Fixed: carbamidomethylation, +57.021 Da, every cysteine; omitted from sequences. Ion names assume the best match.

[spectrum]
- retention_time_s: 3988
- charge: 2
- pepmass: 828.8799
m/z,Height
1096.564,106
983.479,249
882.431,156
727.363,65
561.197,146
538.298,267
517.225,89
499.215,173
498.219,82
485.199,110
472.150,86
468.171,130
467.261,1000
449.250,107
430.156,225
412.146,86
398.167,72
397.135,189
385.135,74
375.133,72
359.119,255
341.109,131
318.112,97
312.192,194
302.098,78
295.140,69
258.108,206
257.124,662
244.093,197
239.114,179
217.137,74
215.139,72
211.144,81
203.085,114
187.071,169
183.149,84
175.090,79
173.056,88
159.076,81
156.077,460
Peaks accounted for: 156.08 y1; 159.08 int TG; 173.06 b2; 175.09 int AM-CO; 183.15 int PI-CO; 187.07 int DA; 203.09 int AM; 211.14 int PI; 215.14 int IT; 239.11 y2-H2O; 244.09 b3; 257.12 y2; 258.11 int ADA; 302.10 int DAD; 312.19 int PIT; 318.11 int DAM; 341.11 b4-H2O; 359.12 b4; 412.15 b5-H2O; 430.16 b5; 449.25 y4-H2O; 467.26 y4; 538.30 y5; 561.20 b6; 882.43 y9; 983.48 y10; 1096.56 y11
ID: GDADAMITGGTEAPITH
Chance of being right: 99%
Mods: none; Formula: C68H109N19O27S; Precursor mass error: -0.5 ppm; Share of listed intensity explained: 81%; Bond coverage: 11 of 16; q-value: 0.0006; Observed mass: 1655.745 Da; Cleavage: one end was not made by the enzyme

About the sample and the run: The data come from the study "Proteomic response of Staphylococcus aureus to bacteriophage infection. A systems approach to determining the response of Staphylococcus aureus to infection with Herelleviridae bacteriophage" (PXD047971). Organism(s): Staphylococcus aureus. Cells were lysed with lysostaphin and deoxycholate, reduced with TCEP, alkylated with chloroacetamide, precipitated with chloroform-methanol, digested with trypsin and desalted on C18. Analysis was by nanoLC reversed-phase C18 on a Q Exactive HF-X with nano-ESI. Cleaved with trypsin.